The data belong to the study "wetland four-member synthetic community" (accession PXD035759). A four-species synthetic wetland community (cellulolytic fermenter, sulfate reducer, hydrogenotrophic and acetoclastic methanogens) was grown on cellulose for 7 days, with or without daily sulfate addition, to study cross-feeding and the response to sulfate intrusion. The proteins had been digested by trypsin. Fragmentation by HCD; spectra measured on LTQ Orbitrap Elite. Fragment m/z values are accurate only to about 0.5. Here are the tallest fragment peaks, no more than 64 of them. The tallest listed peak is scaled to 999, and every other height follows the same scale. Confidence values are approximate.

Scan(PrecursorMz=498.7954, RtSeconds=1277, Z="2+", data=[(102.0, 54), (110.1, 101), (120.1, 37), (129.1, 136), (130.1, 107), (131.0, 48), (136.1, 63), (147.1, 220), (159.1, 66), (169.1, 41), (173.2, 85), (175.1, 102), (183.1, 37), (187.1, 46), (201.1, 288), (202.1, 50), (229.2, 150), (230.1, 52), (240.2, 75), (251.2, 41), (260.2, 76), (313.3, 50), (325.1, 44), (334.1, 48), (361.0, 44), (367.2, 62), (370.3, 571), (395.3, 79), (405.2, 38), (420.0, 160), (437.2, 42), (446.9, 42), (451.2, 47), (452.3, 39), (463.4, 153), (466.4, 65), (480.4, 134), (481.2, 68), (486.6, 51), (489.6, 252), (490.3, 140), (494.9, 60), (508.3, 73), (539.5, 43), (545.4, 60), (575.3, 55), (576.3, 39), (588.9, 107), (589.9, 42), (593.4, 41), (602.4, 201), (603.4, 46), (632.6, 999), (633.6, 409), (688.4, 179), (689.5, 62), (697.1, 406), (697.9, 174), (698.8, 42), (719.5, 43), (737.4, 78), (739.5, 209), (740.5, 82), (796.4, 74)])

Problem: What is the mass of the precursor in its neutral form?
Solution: First m/z − 1.00728, then × 2: 995.576 Da.

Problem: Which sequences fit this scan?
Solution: ASVHLTQIK
Estimated confidence: 99%

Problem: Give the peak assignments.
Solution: 110.1 [immonium H], 129.1 [y1-H2O], 147.1 [y1], 159.1 [b2], 240.2 [b3-H2O], 260.2 [y2], 370.3 [y6 2+ or y3-H2O], 395.3 [b4], 420.0 [y7 2+], 463.4 [y8 2+], 480.4 [a5], 508.3 [b5], 602.4 [y5], 603.4 [y5 isotope], 719.5 [b7-H2O], 737.4 [b7], 739.5 [y6], 740.5 [y6 isotope]

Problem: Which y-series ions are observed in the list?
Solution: y1, y2, y5, y6, y7 and y8.

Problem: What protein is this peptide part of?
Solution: UvrB/UvrC protein (Ccel_0325, B8I5P5, Ruminiclostridium cellulolyticum), residues 11 to 19.